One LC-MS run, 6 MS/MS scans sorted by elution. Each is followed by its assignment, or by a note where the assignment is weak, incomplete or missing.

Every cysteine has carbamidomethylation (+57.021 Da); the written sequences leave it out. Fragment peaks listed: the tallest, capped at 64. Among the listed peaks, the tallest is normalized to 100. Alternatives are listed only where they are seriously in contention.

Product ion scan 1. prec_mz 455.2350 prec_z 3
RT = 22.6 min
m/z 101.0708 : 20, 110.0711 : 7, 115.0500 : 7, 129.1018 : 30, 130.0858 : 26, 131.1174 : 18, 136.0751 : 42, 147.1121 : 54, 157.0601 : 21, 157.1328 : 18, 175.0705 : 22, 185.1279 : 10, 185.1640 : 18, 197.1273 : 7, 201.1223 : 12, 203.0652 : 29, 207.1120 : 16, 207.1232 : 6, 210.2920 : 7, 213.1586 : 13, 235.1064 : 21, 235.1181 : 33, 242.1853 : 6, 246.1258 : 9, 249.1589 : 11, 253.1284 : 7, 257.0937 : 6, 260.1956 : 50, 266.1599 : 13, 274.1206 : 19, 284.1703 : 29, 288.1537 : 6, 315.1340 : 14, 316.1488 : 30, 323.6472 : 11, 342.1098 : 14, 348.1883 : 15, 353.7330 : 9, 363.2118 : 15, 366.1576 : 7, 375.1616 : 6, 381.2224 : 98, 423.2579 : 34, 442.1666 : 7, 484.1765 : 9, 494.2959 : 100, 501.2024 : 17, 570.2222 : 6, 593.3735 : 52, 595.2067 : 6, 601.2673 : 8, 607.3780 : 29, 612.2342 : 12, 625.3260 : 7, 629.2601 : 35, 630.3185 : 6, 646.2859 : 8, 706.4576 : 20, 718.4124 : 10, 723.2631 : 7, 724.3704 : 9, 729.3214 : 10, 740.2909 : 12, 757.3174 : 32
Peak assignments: 101.0708 (immonium Q); 129.1018 (y1-H2O); 130.0858 (y1-NH3); 147.1121 (y1); 242.1853 (y2-H2O); 260.1956 (y2); 501.2024 (b4-NH3); 625.3260 (y11²⁺); 629.2601 (b5-NH3); 646.2859 (b5); 718.4124 (y7)
Assignment: NFQQQGNLSSLK - 0.55; none of these - 0.45

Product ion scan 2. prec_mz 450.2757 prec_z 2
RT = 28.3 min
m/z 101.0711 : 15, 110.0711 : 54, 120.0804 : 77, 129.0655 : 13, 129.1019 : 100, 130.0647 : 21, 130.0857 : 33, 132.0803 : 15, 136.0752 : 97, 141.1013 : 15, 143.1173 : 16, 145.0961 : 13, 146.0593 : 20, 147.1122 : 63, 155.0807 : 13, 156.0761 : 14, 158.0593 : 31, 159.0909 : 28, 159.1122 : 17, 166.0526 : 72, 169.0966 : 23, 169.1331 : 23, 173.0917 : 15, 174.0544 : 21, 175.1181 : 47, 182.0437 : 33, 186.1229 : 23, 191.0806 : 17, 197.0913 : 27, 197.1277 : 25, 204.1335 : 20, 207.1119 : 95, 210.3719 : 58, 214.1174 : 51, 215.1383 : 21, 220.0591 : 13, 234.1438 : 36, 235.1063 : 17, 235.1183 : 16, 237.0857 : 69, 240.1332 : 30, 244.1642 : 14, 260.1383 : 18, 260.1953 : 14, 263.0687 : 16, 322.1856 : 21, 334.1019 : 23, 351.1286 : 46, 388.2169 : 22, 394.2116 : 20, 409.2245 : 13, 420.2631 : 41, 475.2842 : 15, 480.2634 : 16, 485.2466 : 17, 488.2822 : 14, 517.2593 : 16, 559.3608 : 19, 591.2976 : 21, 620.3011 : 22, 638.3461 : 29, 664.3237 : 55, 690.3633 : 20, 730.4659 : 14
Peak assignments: -
Assignment: unknown

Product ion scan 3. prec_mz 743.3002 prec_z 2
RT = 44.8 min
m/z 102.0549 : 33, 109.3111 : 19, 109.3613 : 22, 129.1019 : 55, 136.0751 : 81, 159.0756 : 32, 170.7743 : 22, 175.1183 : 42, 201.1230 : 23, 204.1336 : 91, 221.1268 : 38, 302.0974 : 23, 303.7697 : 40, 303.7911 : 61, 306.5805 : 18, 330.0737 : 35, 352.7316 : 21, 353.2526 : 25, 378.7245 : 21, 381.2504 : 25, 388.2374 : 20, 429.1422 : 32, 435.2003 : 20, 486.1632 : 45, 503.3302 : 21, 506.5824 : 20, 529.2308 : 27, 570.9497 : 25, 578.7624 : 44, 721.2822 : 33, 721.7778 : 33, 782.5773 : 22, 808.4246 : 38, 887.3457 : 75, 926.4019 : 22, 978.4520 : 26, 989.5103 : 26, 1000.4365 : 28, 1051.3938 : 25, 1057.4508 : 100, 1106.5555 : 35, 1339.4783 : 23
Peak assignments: -
Assignment: no confident match

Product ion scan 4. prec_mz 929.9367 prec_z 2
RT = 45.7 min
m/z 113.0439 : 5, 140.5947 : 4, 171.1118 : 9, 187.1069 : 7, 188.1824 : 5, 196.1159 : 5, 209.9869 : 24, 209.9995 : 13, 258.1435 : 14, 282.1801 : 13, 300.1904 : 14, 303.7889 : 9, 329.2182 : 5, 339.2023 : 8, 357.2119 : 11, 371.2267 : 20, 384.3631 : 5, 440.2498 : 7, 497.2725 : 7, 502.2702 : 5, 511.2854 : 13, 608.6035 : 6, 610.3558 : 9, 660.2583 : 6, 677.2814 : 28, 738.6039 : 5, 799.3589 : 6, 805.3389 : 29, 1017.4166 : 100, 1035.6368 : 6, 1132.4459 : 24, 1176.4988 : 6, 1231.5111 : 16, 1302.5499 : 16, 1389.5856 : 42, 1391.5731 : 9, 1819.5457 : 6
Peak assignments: -
Assignment: no peptide assigned

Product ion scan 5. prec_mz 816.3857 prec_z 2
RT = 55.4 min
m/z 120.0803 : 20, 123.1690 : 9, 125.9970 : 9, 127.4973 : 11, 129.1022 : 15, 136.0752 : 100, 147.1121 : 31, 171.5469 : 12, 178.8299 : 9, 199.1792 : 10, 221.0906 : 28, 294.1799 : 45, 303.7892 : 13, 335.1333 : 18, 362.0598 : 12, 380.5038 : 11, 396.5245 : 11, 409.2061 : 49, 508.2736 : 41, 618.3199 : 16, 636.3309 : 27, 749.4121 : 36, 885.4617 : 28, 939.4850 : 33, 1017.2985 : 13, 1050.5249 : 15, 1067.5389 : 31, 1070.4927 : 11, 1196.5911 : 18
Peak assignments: -
Assignment: no peptide assigned

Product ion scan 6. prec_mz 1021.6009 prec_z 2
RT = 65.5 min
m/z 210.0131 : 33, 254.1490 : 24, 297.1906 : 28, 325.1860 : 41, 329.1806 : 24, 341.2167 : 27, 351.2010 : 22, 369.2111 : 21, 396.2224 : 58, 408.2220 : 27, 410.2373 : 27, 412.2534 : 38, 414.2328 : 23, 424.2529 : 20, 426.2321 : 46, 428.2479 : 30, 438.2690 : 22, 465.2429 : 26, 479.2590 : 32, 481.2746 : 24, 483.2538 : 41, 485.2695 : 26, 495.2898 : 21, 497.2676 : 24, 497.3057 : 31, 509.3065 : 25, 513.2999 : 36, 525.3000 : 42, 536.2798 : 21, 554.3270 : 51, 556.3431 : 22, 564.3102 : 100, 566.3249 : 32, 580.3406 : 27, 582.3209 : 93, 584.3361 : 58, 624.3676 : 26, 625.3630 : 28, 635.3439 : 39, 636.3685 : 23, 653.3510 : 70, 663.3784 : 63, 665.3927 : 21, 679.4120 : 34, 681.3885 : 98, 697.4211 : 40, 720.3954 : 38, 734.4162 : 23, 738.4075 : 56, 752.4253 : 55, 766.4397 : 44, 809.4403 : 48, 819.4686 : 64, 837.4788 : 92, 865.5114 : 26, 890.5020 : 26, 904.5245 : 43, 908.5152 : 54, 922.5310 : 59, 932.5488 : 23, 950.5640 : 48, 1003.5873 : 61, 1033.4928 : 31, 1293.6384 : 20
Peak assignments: -
Assignment: no confident match

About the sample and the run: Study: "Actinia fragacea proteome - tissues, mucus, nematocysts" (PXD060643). Sample organism: Actinia fragacea. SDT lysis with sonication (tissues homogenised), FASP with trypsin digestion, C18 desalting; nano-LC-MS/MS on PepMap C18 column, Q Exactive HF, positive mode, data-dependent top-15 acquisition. Proteolysis: trypsin. Fragmentation by HCD; spectra measured on Q Exactive HF.